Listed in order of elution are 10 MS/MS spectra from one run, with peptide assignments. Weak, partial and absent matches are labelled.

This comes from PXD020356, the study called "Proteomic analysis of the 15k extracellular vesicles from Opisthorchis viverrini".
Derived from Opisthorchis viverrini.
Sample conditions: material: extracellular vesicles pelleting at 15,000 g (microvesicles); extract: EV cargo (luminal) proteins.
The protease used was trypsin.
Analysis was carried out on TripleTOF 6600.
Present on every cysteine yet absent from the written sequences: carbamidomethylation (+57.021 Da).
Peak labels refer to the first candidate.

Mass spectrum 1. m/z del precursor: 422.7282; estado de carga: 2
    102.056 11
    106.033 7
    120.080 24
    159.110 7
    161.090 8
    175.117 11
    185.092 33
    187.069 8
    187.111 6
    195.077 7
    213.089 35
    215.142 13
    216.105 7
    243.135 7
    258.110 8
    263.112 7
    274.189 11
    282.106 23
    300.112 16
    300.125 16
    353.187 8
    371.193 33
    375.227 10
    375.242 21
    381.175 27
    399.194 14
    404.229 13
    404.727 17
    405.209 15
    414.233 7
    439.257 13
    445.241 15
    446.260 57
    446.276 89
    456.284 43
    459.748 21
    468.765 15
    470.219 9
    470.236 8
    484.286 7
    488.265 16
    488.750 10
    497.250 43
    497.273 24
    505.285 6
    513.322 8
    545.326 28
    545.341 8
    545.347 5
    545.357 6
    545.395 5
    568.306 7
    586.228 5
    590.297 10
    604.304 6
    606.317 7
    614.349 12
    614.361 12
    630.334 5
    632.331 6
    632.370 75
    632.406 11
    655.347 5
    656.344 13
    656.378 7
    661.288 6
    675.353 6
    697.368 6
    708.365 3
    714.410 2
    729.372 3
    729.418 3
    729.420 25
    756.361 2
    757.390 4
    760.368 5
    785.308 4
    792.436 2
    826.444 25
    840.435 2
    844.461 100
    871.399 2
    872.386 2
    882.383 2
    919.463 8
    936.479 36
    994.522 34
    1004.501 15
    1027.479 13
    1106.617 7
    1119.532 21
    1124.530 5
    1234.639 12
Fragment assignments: 175.117: y1, 274.189: y2, 375.242: y3, 446.276: y4, 545.341: y5, 632.370: y6, 729.420: y7, 213.089: b2, 300.125: b3, 399.194: b4, 470.219: b5, 614.361: y6-18, 195.077: b2-18, 282.106: b3-18, 381.175: b4-18, 185.092: a2, 371.193: a4, 844.461: precursor
Proposed sequence: DPSVATVR
How sure: 99%
Next best: n/a
Bonds covered: 7 of 7
Order taken from the database: none

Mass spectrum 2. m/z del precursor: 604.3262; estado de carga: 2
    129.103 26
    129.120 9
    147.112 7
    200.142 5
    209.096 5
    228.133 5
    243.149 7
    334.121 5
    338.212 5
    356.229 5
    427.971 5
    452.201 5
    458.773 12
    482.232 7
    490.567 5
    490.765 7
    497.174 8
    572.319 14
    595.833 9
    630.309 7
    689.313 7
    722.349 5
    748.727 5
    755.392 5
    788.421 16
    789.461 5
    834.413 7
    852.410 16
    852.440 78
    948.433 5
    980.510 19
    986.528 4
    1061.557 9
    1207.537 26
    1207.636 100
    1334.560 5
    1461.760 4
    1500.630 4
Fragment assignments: 147.112: y1, 852.440: y7, 980.510: y8, 490.765: y8^2, 228.133: b2, 356.229: b3, 1061.557: b9, 129.103: y1-18, 338.212: b3-18, 200.142: a2
Proposed sequence: LNKPYM[Oxidation]NALK
How sure: 90%
Next best: n/a
Bonds covered: 3 of 9
Order taken from the database: L1-N2, P4-L9

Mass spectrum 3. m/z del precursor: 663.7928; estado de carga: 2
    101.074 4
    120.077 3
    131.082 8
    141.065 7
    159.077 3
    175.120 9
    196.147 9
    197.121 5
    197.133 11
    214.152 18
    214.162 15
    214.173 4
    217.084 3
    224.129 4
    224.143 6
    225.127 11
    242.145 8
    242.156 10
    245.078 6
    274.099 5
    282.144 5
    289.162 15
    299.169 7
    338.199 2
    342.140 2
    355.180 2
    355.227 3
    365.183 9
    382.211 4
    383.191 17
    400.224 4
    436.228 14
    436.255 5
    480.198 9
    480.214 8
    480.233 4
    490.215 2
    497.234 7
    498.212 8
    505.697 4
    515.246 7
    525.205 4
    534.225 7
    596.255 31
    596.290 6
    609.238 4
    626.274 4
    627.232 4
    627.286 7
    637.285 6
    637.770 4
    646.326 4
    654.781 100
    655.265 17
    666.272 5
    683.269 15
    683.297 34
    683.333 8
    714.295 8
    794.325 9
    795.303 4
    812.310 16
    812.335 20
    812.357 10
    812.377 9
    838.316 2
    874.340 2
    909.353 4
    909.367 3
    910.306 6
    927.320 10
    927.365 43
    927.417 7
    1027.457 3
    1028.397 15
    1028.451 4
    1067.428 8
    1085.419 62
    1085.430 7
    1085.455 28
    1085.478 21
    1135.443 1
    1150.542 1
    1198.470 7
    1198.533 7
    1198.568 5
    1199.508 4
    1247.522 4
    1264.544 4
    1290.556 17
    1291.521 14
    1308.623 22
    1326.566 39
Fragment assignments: 175.120: y1, 289.162: y2, 436.228: y3, 596.255: y4, 683.297: y5, 812.335: y6, 927.365: y7, 1028.397: y8, 1085.430: y9, 1198.533: y10, 299.169: b3, 400.224: b4, 515.246: b5, 666.272: y5-17, 794.325: y6-18, 795.303: y6-17, 909.353: y7-18, 505.697: y8-18^2, 1067.428: y9-18, 224.143: b2-18, 225.127: b2-17, 282.144: b3-17, 382.211: b4-18, 383.191: b4-17, 497.234: b5-18, 498.212: b5-17, 626.274: b6-18, 714.295: b7-17, 874.340: b8-17, 1135.443: b10-17, 214.152: a2, 654.781: precursor-18^2, 655.265: precursor-17^2, 1326.566: precursor, 131.082: internal-GT-28, 141.065: internal-GT-18, 159.077: internal-GT, 217.084: internal-TD, 245.078: internal-DE
Proposed sequence: QLGTDESCFNR
How sure: 99%
Next best: n/a
Bonds covered: 10 of 10
Order taken from the database: none

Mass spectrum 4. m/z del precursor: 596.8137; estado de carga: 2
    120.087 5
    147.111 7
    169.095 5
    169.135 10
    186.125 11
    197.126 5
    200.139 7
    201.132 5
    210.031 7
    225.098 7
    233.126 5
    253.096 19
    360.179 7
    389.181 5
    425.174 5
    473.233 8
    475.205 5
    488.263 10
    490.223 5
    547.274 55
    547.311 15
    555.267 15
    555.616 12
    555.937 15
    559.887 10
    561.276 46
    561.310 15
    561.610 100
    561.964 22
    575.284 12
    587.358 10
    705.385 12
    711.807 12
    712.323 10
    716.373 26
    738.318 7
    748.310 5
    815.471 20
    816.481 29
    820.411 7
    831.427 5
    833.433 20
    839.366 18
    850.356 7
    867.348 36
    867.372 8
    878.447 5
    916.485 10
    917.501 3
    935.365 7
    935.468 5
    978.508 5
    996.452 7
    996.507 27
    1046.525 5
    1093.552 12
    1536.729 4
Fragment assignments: 147.111: y1, 705.385: y7, 833.433: y8, 996.507: y9, 1093.552: y10, 547.274: y10^2, 197.126: b2, 831.427: b7, 1046.525: b10, 200.139: y2-18, 473.233: y5-18, 978.508: y9-18, 169.135: a2, 389.181: internal-PYQ
Proposed sequence: VPYQTIEGSAK
How sure: 99%
Next best: n/a
Bonds covered: 6 of 10
Order taken from the database: T5-E7, G8-A10

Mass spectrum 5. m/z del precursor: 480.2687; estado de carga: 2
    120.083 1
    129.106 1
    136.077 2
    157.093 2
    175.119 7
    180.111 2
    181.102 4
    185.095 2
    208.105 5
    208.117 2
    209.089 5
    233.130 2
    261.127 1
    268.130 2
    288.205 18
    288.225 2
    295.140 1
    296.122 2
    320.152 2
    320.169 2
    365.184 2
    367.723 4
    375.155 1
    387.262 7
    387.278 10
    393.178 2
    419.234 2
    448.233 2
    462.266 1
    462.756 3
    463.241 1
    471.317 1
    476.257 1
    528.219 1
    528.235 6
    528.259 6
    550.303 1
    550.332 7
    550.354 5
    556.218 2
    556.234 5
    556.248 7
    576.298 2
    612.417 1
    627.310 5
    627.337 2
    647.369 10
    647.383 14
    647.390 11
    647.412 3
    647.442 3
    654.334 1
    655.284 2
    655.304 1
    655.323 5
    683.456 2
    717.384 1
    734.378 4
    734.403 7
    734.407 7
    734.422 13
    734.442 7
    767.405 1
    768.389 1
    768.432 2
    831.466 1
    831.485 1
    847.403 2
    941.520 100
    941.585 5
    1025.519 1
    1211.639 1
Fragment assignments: 175.119: y1, 288.205: y2, 387.278: y3, 550.332: y4, 647.390: y5, 734.422: y6, 831.466: y7, 717.384: y6-17, 208.105: b2-18, 209.089: b2-17, 295.140: b3-18, 296.122: b3-17, 393.178: b4-17, 556.234: b5-17, 654.334: b6-18, 655.304: b6-17, 767.405: b7-18, 768.389: b7-17, 136.077: Imm-Y
Proposed sequence: QPSPYVLR
How sure: 99%
Next best: n/a
Bonds covered: 7 of 7
Order taken from the database: none

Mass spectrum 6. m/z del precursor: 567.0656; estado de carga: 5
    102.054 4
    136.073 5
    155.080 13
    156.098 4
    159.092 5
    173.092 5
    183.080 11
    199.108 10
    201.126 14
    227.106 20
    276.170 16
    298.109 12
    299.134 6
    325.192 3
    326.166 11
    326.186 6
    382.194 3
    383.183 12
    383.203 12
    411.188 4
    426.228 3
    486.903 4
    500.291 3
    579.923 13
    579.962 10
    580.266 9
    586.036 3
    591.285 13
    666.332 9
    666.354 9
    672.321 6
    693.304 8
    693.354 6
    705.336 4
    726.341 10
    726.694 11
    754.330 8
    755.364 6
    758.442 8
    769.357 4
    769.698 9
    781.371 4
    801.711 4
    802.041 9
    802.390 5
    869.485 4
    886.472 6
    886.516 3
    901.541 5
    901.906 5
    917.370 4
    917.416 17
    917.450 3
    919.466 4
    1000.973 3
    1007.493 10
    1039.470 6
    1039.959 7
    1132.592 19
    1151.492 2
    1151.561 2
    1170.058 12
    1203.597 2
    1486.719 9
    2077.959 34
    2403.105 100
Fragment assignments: 276.170: y2, 591.285: y4, 917.416: y6, 579.923: y13^3, 726.341: y17^3, 769.357: y18^3, 2403.105: y19, 801.711: y19^3, 2077.959: b18, 1039.470: b18^2, 298.109: b3-18, 411.188: b4-18, 102.054: a1, 173.092: a2, 136.073: Imm-Y, 159.092: Imm-W, 802.041: y19^3 iso1
Proposed sequence: EADIPEVPKDDRPAM[Oxidation]PHYYWETR
How sure: 90%
Next best: n/a
Bonds covered: 8 of 22
Order taken from the database: E1-I4, V7-D10, D11-H17, W20-E21, T22-R23

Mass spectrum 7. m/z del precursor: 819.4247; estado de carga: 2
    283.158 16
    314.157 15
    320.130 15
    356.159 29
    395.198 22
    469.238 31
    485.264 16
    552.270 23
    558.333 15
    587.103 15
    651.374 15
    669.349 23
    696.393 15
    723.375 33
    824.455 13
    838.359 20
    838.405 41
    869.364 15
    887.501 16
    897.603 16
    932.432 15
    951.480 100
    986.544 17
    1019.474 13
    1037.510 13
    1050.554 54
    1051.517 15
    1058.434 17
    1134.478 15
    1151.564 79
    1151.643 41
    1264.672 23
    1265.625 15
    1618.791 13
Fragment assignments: 395.198: y3, 723.375: y7, 838.405: y8, 951.480: y9, 1050.554: y10, 1264.672: y12, 356.159: b4-18, 469.238: b5-18, 669.349: b7-18
Proposed sequence: ANSTLTVIDTGIGM[Oxidation]TK
How sure: 90%
Next best: n/a
Bonds covered: 6 of 15
Order taken from the database: A1-T4, L5-T6, T10-G13, M14-K16

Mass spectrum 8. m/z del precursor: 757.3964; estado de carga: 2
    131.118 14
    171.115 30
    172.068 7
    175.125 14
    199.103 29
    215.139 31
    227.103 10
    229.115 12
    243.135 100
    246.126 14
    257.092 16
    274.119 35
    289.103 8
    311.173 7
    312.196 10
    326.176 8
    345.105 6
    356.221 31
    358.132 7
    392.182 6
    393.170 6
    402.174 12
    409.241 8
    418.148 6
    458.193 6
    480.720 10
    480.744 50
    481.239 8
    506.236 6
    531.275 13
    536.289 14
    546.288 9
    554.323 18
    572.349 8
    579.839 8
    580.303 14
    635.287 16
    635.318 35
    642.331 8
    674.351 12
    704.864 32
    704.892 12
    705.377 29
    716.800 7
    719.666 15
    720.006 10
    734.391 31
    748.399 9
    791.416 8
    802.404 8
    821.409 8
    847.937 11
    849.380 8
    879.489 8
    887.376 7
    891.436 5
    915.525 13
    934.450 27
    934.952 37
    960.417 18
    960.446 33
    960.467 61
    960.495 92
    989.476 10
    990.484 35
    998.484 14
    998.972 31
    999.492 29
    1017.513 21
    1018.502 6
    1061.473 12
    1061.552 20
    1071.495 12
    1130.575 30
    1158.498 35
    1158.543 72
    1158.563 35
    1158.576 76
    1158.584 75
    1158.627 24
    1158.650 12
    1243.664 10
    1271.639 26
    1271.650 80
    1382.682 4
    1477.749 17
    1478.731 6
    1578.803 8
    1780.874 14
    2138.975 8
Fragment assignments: 635.318: y5, 734.391: y6, 960.467: y8, 480.744: y8^2, 531.275: y9^2, 1158.576: y10, 1271.650: y11, 243.135: b2, 356.221: b3, 554.323: b5, 879.489: b8, 1382.682: y12-18, 215.139: a2, 748.399: precursor-18^2, 312.196: internal-LPT
Proposed sequence: LELPTPEVPEYAR
How sure: 99%
Next best: n/a
Bonds covered: 6 of 12
Order taken from the database: L1-E2, P6-E7, P9-R13

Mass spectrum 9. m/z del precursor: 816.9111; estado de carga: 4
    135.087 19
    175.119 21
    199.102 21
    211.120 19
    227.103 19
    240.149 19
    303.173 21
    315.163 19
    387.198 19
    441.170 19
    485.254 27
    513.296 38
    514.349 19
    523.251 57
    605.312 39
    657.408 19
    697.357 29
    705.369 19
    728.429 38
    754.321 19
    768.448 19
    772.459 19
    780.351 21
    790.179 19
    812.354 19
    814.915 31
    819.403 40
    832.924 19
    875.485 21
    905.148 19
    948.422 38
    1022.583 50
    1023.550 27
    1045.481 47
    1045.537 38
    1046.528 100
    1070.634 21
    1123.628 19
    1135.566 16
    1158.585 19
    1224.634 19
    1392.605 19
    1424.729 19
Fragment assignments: 175.119: y1, 605.312: y5, 819.403: y7, 1045.481: y9, 523.251: y9^2, 1158.585: y10, 513.296: b5, 1022.583: b10, 1045.537: b20-17^2, 315.163: internal-VSQ
Proposed sequence: VVSQVAVPNKELDDGNVNLDIPEDVMEAVR
How sure: 60%
Next best: n/a

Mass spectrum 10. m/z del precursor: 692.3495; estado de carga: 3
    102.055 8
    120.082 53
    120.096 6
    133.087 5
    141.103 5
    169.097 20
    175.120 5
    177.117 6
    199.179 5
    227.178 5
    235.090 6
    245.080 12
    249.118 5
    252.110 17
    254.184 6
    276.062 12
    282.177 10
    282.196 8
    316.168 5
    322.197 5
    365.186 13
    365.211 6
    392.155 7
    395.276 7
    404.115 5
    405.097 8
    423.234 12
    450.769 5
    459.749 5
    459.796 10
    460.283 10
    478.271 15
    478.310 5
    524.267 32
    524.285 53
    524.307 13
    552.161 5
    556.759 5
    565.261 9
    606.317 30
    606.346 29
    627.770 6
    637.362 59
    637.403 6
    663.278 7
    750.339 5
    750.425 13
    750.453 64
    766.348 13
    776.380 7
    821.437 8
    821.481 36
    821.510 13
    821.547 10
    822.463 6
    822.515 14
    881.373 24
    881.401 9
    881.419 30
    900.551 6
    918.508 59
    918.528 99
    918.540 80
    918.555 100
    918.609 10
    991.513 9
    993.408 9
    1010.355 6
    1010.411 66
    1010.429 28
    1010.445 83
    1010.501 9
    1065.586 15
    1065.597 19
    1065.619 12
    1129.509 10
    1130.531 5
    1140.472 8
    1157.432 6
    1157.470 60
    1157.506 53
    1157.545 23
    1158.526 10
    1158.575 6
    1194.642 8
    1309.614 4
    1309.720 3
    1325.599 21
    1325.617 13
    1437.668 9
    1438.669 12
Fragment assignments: 175.120: y1, 423.234: y3, 524.285: y4, 637.362: y5, 750.453: y6, 821.481: y7, 918.540: y8, 1065.619: y9, 1194.642: y10, 252.110: b2, 365.186: b3, 478.271: b4, 606.346: b5, 881.401: b7, 1010.429: b8, 1157.506: b9, 627.770: b10^2, 1325.599: b11, 1438.669: b12, 776.380: b13^2, 450.769: y8-18^2, 524.307: y9-18^2, 993.408: b8-17, 1140.472: b9-17, 1129.509: a9, 102.055: Imm-E, 120.082: Imm-F
Proposed sequence: NHLLQCDEFPALLTTFR
How sure: 99%
Next best: n/a
Bonds covered: 13 of 16
Order taken from the database: N1-H2, C6-D7, T15-F16